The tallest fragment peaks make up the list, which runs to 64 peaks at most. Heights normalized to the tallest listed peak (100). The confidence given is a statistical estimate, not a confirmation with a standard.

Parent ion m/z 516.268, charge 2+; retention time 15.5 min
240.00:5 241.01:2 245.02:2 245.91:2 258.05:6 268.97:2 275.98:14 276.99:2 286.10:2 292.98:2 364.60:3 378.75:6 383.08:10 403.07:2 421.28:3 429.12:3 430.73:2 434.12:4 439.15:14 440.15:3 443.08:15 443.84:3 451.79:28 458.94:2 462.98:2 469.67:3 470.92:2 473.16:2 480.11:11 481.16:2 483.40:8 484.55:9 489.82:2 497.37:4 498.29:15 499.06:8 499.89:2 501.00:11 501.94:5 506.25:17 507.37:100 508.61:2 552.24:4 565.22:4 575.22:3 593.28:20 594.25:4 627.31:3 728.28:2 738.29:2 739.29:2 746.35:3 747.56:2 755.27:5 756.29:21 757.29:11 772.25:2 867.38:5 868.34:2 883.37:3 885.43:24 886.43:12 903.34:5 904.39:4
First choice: ERGHIYEK
Probability: 0.99
Modifications: none; From protein: Arginine--tRNA ligase (argS, A0A7W0BZG5); Organism: Thermaerobacillus caldiproteolyticus; Precursor neutral mass: 1030.521 Da
Fragment matches:
y2+ 275.98
b2+ 286.10
y3+ 439.15
y3+ isotope 440.15
y7++ 451.79
b4+ 480.11
b4+ isotope 481.16
precursor-H2O++ 507.37
y4+ 552.24
a5+ 565.22
b5-H2O+ 575.22
b5+ 593.28
b5+ isotope 594.25
b6-H2O+ 738.29
b6-NH3+ 739.29
y6+ 746.35
b6+ 756.29
b6+ isotope 757.29
b7-H2O+ 867.38
b7+ or y7-NH3+ 885.43

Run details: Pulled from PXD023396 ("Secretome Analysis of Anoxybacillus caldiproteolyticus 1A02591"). The biological material was derived from Thermaerobacillus caldiproteolyticus. For digestion, trypsin was used. The peptide ions were fragmented by CID; the mass spectrometer was LTQ Orbitrap Elite. Fragment tolerance: 0.5 m/z.